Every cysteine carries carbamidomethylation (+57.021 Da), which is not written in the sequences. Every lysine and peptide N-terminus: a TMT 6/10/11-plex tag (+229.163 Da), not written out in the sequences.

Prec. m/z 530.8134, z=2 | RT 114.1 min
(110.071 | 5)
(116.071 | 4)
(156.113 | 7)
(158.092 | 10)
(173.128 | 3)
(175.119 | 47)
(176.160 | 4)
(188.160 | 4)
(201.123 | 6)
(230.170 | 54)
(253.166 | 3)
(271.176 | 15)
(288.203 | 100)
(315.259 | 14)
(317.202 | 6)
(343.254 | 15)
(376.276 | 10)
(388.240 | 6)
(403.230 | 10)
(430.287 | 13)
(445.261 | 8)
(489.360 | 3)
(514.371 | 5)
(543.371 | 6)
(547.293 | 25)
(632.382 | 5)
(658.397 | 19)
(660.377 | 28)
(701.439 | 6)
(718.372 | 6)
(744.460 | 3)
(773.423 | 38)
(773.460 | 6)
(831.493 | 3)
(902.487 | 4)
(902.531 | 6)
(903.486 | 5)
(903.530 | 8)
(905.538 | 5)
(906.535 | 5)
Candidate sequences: {"LSLDDIR": "70%", "ISLDDLR": "30%"}
Mass alone cannot separate the I and L versions.
Peak labels, assuming the first: y1 +R at 175.12, y2 +I at 288.20, y3 +D at 403.23, y6 +SLD at 718.37, b1 +L at 343.25, b2 +S at 430.29, b3 +L at 543.37, b4 +D at 658.40, b5 +D at 773.42, y1-NH3 at 158.09, y2-NH3 at 271.18, a1 at 315.26, SL-CO internal at 173.13, SL internal at 201.12, cleaved tag at 230.17

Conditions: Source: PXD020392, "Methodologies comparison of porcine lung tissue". Organism(s): Sus scrofa domesticus. Sample conditions: material: lung tissue; tmt mix: control and hydrogen sulfide inhalation lung samples; fraction: fraction 4. Enzyme: trypsin. The measurements used Orbitrap Fusion Lumos as the mass spectrometer and HCD for fragmentation.